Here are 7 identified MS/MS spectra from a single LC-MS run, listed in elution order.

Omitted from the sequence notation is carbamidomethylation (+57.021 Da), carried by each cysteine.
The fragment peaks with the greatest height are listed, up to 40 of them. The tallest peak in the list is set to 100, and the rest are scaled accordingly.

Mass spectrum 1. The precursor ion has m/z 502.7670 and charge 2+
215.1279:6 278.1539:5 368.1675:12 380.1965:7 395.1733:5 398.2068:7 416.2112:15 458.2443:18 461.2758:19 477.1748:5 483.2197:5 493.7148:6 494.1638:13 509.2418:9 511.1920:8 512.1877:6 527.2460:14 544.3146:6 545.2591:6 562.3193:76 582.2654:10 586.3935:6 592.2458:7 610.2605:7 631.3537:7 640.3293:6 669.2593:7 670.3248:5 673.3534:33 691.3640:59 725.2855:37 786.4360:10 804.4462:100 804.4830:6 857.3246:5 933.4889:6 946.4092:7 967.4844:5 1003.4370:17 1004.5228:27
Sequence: AELETGKEK
Confidence: good, 95%
Theoretical neutral mass: 1003.5186 Da
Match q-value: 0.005
Measured neutral mass: 1003.519 Da
Fragment assignments: 416.21 = int ETGK, 458.24 = y8-H2O++, 461.28 = y4, 544.31 = y5-H2O, 562.32 = y5, 673.35 = y6-H2O, 691.36 = y6, 786.44 = y7-H2O, 804.45 = y7, 933.49 = y8, 1004.52 = p

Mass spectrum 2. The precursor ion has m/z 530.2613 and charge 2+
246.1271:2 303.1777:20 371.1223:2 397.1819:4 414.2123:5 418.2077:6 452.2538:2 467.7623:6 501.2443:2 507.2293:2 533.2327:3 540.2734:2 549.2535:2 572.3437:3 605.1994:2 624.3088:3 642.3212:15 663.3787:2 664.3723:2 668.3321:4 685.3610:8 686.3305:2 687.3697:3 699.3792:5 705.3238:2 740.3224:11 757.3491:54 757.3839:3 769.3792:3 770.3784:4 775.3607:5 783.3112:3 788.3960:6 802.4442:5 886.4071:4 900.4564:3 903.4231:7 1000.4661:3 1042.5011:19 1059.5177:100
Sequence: RQEIDDQR
Confidence: good, 95%
Theoretical neutral mass: 1058.5105 Da
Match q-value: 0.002
Measured neutral mass: 1058.508 Da
Fragment assignments: 303.18 = y2, 397.18 = b3-NH3, 414.21 = b3, 418.21 = y3, 533.23 = y4, 624.31 = b5-H2O, 642.32 = b5, 740.32 = b6-NH3, 757.35 = b6, 775.36 = y6, 903.42 = y7, 1059.52 = p

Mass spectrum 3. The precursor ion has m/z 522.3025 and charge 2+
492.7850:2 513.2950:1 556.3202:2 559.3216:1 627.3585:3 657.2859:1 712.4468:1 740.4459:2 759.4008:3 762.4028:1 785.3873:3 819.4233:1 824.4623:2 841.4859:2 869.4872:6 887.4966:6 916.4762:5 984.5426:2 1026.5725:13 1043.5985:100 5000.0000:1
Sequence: RKAEAALER
Confidence: good, 90%
Theoretical neutral mass: 1042.5883 Da
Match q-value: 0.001
Measured neutral mass: 1042.590 Da
Fragment assignments: 513.30 = p-H2O++, 556.32 = b5, 559.32 = y5, 627.36 = b6, 712.45 = a7, 740.45 = b7, 759.40 = y7, 841.49 = a8, 869.49 = b8, 887.50 = y8, 1043.60 = p

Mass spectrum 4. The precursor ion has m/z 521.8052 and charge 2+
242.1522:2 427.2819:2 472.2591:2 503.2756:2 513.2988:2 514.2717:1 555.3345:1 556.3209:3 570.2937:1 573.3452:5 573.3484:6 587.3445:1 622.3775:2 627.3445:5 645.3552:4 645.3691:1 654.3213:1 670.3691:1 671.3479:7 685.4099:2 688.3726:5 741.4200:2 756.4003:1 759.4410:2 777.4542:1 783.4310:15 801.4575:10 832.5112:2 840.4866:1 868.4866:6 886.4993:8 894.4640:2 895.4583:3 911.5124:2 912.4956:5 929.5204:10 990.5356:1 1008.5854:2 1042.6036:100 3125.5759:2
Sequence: LQIDELRR
Confidence: good, 95%
Theoretical neutral mass: 1041.5931 Da
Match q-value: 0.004
Measured neutral mass: 1041.596 Da
Fragment assignments: 242.15 = b2, 427.28 = y3-NH3, 555.33 = y4-H2O, 556.32 = y4-NH3, 573.35 = y4, 670.37 = y5-H2O, 671.35 = y5-NH3, 688.37 = y5, 801.46 = y6, 868.49 = b7, 911.51 = y7-H2O, 912.50 = y7-NH3, 929.52 = y7, 1042.60 = p

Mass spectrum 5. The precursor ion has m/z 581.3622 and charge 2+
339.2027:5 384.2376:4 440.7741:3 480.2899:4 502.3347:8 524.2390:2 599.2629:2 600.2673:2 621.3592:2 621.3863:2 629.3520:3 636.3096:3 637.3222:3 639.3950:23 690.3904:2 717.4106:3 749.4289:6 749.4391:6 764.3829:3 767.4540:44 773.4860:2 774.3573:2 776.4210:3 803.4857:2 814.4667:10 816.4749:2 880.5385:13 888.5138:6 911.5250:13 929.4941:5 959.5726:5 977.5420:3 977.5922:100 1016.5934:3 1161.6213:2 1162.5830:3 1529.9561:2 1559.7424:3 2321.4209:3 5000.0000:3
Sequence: AIPIQHTLIR
Confidence: firm, 98%
Theoretical neutral mass: 1160.7030 Da
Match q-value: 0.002
Measured neutral mass: 1160.710 Da
Fragment assignments: 339.20 = int PIQ, 440.77 = y7++, 480.29 = y8-H2O++, 502.33 = y4, 621.39 = y5-H2O, 639.40 = y5, 690.39 = int PIQHTL, 749.44 = y6-H2O, 767.45 = y6, 880.54 = y7, 959.57 = y8-H2O, 977.59 = y8

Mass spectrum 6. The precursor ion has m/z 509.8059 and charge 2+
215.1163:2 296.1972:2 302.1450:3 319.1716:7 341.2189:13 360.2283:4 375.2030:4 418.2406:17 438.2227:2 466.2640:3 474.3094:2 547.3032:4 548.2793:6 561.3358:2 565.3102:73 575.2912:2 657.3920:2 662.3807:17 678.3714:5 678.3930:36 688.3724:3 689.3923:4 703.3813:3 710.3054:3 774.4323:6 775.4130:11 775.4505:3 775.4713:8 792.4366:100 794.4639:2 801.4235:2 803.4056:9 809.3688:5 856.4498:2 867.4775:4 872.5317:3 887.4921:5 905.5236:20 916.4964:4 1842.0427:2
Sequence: LLNIFVSGR
Confidence: firm, 98%
Theoretical neutral mass: 1017.5971 Da
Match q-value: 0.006
Measured neutral mass: 1017.597 Da
Fragment assignments: 215.12 = y2-NH3, 302.15 = y3-NH3, 319.17 = y3, 341.22 = b3, 360.23 = int IFV, 375.20 = int NIF, 418.24 = y4, 547.30 = y5-H2O, 548.28 = y5-NH3, 565.31 = y5, 678.39 = y6, 774.43 = y7-H2O, 775.41 = y7-NH3, 792.44 = y7, 905.52 = y8

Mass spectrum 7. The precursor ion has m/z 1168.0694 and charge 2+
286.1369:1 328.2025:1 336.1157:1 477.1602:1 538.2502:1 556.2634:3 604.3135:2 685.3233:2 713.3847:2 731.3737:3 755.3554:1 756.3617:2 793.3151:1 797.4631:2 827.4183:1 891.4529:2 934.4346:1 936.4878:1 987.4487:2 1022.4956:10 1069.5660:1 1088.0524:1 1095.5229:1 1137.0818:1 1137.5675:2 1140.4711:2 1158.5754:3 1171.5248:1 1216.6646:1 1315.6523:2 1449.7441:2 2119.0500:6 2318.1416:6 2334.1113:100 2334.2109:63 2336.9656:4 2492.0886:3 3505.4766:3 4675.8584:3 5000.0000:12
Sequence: TDPEIQAMTNLVGAYQNNDIK
Confidence: good, 90%
Theoretical neutral mass: 2334.1162 Da
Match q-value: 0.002
Measured neutral mass: 2334.124 Da
Fragment assignments: 286.14 = a3, 538.25 = b5-H2O, 556.26 = b5, 731.37 = y6, 755.36 = b7, 987.45 = b9, 1022.50 = y9, 1449.74 = y13, 2119.05 = y19

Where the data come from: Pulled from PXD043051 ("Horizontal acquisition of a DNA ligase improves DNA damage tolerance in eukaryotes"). The material is from Adineta vaga. Sample details: material: whole animal soluble protein extract. Protein digestion was performed with trypsin. The measurements were made on timsTOF Pro.